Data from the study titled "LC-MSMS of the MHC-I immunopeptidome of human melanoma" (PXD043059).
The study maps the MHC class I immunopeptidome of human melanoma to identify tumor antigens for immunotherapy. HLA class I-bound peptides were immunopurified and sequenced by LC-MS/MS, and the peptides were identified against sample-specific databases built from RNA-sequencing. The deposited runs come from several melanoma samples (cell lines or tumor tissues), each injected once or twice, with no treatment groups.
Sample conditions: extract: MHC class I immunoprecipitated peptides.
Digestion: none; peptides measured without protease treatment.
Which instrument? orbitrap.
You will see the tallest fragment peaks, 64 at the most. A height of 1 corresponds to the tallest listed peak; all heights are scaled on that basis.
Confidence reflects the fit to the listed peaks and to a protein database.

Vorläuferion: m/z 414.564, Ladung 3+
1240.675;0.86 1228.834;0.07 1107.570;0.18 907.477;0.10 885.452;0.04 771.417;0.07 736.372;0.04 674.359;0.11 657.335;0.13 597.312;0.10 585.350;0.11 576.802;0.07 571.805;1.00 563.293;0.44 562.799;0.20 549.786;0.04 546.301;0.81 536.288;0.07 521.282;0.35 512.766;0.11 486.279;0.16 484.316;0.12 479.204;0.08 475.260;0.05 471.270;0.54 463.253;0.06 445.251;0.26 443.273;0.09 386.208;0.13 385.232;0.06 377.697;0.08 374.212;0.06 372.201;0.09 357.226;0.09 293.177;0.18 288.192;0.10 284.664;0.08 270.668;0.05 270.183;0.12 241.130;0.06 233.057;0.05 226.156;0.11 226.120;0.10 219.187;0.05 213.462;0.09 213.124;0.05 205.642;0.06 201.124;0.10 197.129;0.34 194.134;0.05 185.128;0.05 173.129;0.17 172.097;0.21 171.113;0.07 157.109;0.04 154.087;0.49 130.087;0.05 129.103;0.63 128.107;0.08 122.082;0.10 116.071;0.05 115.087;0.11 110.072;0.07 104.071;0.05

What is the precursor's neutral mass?
1240.670 Da, found by subtracting 1.00728 from the m/z and multiplying the difference by 3.

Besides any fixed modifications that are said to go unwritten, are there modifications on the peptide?
Modifications to report: none.

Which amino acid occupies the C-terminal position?
Alanine, symbol A.

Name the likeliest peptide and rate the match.
VTRNPQTARQA (firm)

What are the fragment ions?
571.805 (y10++), 546.301 (y5), 471.270 (b4), 563.293 (y10-NH3++), 521.282 (y9++), 445.251 (y4), 562.799 (y10-H2O++), 173.129 (a2), 657.335 (y6-NH3), 386.208 (y7++), 512.766 (y9-NH3++), 674.359 (y6), 201.124 (b2), 226.120 (int(PQ)), 372.201 (int(TRN)), 357.226 (b3), 443.273 (a4), 284.664 (b5++), 377.697 (y7-NH3++), 771.417 (y7), 374.212 (y3), 885.452 (y8)

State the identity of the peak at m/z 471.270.
The peak at m/z 471.270 is assigned to b4, which represents the first 4 residues (VTRN), charge 1+.